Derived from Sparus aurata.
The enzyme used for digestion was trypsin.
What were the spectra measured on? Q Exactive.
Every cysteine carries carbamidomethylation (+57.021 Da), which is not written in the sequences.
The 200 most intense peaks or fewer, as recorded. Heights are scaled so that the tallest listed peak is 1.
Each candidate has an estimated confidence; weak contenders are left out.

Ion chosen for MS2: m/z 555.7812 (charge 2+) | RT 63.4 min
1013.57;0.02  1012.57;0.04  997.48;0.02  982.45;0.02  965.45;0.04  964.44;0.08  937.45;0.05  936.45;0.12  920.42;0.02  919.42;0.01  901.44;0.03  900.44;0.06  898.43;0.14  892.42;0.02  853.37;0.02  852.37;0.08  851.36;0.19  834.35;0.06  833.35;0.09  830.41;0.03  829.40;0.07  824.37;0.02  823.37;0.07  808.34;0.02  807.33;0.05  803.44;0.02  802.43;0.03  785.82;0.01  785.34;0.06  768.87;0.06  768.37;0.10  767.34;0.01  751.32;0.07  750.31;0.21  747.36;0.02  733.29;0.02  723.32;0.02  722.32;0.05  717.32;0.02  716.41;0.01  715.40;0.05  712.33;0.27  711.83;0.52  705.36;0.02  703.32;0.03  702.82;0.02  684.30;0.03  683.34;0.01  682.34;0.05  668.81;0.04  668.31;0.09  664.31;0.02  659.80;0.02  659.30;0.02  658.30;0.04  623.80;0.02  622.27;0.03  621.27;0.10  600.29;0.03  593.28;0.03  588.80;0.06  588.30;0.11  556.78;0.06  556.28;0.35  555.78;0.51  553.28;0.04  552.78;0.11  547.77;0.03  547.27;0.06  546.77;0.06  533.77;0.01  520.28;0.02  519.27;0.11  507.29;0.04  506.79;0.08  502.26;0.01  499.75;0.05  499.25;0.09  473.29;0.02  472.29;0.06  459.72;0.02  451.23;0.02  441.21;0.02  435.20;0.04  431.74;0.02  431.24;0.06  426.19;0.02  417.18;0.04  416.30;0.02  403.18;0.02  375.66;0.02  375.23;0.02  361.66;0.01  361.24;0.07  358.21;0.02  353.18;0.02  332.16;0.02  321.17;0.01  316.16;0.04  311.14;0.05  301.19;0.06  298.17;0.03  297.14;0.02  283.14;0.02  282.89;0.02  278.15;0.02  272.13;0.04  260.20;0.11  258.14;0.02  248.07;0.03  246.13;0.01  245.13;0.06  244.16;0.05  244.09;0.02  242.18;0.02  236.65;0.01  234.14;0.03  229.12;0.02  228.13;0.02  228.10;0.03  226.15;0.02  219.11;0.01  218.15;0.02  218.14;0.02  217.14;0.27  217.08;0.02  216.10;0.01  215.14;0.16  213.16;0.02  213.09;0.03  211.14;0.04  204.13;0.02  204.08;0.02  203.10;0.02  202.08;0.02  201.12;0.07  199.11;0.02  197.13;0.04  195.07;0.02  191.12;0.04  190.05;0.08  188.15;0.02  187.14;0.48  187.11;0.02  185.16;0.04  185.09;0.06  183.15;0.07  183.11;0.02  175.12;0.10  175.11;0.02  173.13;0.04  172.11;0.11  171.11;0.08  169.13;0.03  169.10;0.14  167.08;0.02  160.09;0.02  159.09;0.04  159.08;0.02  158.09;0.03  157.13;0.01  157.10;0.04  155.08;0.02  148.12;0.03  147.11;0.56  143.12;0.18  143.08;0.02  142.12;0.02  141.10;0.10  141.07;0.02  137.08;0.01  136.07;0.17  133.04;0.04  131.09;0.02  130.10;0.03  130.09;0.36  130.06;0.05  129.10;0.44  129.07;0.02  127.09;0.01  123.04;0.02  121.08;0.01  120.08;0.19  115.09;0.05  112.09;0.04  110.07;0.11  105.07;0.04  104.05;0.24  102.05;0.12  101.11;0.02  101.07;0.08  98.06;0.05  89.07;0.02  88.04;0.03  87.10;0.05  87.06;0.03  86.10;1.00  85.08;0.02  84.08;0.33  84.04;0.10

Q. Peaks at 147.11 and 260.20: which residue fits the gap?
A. For a gap of 113.09, the match is leucine or isoleucine (L/I), with residue mass 113.08.

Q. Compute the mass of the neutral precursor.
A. (m/z − 1.00728) × 2 = 1109.548 Da.

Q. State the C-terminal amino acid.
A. K (lysine).

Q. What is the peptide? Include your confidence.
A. RDYWETLK [firm, 99%]

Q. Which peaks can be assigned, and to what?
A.
immonium L/I: 86.10
y1: 147.11
precursor²⁺: 555.78
y1-H2O: 129.10
y1-NH3: 130.09
precursor²⁺ isotope: 556.28
immonium K-NH3: 84.08
b5: 750.31
b6: 851.36
immonium Y: 136.07
immonium E: 102.05
a7: 936.45
y2: 260.20
b4: 621.27
immonium E-H2O: 84.04
b6-H2O: 833.35
b6 isotope: 852.37
b7: 964.44
y3: 361.24
b5 isotope: 751.32
a6: 823.37
precursor-H2O²⁺ isotope: 547.27
precursor-H2O²⁺: 546.77
precursor²⁺ 2nd isotope: 556.78
b6-H2O isotope: 834.35
immonium L/I isotope: 87.10
a7 isotope: 937.45
a5: 722.32
b4²⁺: 311.14
b2: 272.13
b3: 435.20
b7 isotope: 965.45
immonium W: 159.09
b3-H2O: 417.18
immonium R-NH3: 112.09
a4: 593.28
y1 isotope: 148.12
y1-H2O isotope: 130.10
immonium D: 88.04
precursor-H2O²⁺ 2nd isotope: 547.77
b4 isotope: 622.27
a6 isotope: 824.37
immonium K: 101.11
b6²⁺: 426.19
a5 isotope: 723.32
immonium K-NH3 isotope: 85.08
b5-NH3: 733.29
y2-H2O: 242.18
b6 2nd isotope: 853.37
b5²⁺: 375.66
y1-NH3 isotope: 131.09
immonium Y isotope: 137.08

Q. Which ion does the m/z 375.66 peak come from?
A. m/z: 375.66 | Ion: b5²⁺ | Description: the first 5 residues (RDYWE), charge 2+

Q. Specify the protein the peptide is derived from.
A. Betaine-homocysteine methyltransferase (LOC115592654, A0A671VFF0), residues 384 to 391; it is shared, with other genes numbering 1.